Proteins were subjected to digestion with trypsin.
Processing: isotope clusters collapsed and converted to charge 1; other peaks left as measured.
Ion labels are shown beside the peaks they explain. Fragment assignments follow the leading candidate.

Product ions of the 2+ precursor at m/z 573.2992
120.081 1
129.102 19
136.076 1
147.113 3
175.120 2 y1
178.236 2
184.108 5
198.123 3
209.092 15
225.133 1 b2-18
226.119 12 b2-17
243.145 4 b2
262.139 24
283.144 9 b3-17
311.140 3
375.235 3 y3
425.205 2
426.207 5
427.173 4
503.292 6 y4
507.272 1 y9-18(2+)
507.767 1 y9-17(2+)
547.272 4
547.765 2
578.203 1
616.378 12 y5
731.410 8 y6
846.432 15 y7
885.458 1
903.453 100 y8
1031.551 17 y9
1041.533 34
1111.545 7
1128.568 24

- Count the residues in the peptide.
  10 residues in total.

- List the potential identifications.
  {"NKGDDLQISR": 0.99}

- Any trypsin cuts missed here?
  Missed after K2; count 1.

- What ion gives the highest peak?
  m/z 903.453 is identified as y8, representing the last 8 residues (GDDLQISR), charge 1+.

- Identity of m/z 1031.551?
  The peak at m/z 1031.551 comes from y9, that is, the last 9 residues (KGDDLQISR), charge 1+.